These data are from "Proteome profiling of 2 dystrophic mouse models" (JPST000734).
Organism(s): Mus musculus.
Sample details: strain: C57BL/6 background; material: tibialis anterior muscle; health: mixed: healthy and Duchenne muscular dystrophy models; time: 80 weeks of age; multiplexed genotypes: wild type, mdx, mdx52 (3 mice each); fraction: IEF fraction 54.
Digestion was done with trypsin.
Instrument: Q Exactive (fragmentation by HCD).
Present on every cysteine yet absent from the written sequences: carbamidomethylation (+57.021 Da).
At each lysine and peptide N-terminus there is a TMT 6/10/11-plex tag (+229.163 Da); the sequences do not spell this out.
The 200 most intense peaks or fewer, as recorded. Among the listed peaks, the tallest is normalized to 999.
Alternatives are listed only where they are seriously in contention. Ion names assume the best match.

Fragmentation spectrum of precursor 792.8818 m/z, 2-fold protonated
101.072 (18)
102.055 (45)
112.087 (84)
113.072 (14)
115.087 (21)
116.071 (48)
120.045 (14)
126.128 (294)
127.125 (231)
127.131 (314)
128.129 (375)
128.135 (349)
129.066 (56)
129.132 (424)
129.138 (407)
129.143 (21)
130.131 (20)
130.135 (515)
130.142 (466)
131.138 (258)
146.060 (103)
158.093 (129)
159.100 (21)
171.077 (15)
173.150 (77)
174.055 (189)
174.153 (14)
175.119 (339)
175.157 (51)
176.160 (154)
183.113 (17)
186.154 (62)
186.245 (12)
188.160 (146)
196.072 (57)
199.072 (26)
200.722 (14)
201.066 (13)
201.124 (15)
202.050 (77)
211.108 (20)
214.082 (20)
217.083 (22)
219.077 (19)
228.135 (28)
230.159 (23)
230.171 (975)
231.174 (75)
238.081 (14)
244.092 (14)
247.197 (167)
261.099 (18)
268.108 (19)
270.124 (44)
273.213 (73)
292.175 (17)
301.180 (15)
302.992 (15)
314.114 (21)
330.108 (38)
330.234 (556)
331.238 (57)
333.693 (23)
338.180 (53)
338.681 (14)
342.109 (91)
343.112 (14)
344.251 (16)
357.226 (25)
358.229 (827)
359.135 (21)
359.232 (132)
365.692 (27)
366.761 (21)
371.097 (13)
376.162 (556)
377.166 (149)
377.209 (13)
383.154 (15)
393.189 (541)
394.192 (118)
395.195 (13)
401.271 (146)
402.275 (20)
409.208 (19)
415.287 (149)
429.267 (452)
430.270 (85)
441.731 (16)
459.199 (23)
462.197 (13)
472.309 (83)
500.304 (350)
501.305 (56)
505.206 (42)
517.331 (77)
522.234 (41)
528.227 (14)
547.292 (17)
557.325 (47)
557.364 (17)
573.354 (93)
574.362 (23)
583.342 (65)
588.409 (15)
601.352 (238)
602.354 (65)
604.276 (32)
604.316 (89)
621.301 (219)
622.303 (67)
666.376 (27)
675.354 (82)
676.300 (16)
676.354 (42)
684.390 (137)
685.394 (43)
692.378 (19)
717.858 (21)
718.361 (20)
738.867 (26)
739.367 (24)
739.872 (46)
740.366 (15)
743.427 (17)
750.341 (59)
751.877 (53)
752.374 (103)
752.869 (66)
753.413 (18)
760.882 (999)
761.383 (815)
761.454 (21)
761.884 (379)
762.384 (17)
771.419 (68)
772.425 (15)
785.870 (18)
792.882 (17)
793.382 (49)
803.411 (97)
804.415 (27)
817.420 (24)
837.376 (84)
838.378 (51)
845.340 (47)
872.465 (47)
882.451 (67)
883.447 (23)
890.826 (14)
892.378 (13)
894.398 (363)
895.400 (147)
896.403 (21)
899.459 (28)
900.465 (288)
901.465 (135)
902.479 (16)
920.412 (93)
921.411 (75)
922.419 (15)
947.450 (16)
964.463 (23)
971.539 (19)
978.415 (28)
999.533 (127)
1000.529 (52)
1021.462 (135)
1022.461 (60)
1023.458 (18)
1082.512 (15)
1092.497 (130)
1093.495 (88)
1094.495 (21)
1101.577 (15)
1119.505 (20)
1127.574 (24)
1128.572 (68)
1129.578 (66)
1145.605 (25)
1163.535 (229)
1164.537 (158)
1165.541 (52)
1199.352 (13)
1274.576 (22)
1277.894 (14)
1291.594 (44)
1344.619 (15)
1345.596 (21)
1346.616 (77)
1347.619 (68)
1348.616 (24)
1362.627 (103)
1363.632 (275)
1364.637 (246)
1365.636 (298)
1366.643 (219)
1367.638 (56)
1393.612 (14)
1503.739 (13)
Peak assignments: 101.072 = Q immonium | 102.055 = E immonium | 112.087 = R-NH3 immonium | 126.128 = tag reporter | 127.125 = tag reporter | 127.131 = tag reporter | 128.129 = tag reporter | 128.135 = tag reporter | 129.132 = tag reporter | 129.138 = tag reporter | 129.143 = tag reporter | 130.131 = tag reporter | 130.135 = tag reporter | 130.142 = tag reporter | 131.138 = tag reporter | 158.093 = y1-NH3 | 175.119 = y1 | 230.171 = tag ion | 231.174 = tag ion isotope | 330.234 = a1 | 331.238 = a1 isotope | 358.229 = b1 | 359.232 = b1 isotope | 376.162 = y2-NH3 | 377.166 = y2-NH3 isotope | 393.189 = y2 | 394.192 = y2 isotope | 395.195 = y2 2nd isotope | 401.271 = a2 | 402.275 = a2 isotope | 429.267 = b2 | 430.270 = b2 isotope | 472.309 = a3 | 500.304 = b3 | 501.305 = b3 isotope | 505.206 = y3-NH3 | 522.234 = y3 | 573.354 = a4 | 574.362 = a4 isotope | 583.342 = b4-H2O | 601.352 = b4 | 602.354 = b4 isotope | 604.276 = y4-NH3 | 621.301 = y4 | 622.303 = y4 isotope | 684.390 = b5-CH4SO | 685.394 = b5-CH4SO isotope | 750.341 = y5 | 760.882 = p-CH4SO++ | 761.383 = p-CH4SO++ isotope | 761.884 = p-CH4SO++ 2nd isotope | 762.384 = p-CH4SO++ 3rd isotope | 771.419 = b6-CH4SO | 772.425 = b6-CH4SO isotope | 792.882 = p++ | 837.376 = y6 | 838.378 = y6 isotope | 900.465 = b7-CH4SO | 901.465 = b7-CH4SO isotope | 920.412 = y7-CH4SO | 921.411 = y7-CH4SO isotope | 922.419 = y7-CH4SO 2nd isotope | 964.463 = b7 | 999.533 = b8-CH4SO | 1000.529 = b8-CH4SO isotope | 1021.462 = y8-CH4SO | 1022.461 = y8-CH4SO isotope | 1023.458 = y8-CH4SO 2nd isotope | 1092.497 = y9-CH4SO | 1093.495 = y9-CH4SO isotope | 1094.495 = y9-CH4SO 2nd isotope | 1128.572 = b9-CH4SO | 1129.578 = b9-CH4SO isotope | 1163.535 = y10-CH4SO | 1164.537 = y10-CH4SO isotope | 1165.541 = y10-CH4SO 2nd isotope | 1393.612 = b10-NH3
Rank 1: QAATM[+15.9949]SEVEW[+31.9898]R [90%]
PTMs: oxidation on M5 and dioxidation on W10 | Chemical formula: C63[13C]4H106N17[15N]O24S | Calculated monoisotopic mass: 1583.7453 Da | Backbone bonds with an ion: 10 of 10 | Source protein: Signal recognition particle subunit SRP68 (Srp68, Q8BMA6) | Residues: 288-298 | Protein's organism: Mus musculus